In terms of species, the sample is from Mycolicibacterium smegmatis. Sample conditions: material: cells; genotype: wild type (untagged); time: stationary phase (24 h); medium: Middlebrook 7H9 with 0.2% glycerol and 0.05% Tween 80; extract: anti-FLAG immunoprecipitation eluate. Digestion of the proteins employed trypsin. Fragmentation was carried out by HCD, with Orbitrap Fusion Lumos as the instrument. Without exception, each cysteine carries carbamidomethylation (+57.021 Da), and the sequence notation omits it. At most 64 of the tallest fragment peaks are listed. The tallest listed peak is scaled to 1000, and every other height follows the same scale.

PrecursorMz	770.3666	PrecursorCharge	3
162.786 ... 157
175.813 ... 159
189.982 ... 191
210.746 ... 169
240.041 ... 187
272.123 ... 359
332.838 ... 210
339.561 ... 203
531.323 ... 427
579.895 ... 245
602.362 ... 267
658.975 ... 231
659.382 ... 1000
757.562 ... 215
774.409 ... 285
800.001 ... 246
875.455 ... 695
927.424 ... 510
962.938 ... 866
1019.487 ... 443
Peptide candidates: {"GDVLAARPDCTYDTDGASAVVR": "90%"}
PTMs: only the fixed ones | Chemical formula: C95H153N29O36S | Calculated mass: 2308.0754 Da | Precursor error: +1.1 ppm | Intensity explained: 69% | Backbone bonds with an ion: 8 of 21 | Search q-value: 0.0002 | Protein's organism: Mycolicibacterium smegmatis | Precursor neutral mass: 2308.078 Da | Order not fixed by the main ion series: G1-V3, A6-D13, S18-R22
Ions assigned: y5 = 531.323, y6 = 602.362, y7 = 659.382, y8 = 774.409, y9 = 875.455, y17++ = 927.424, y18++ = 962.938, y19++ = 1019.487, b3 = 272.123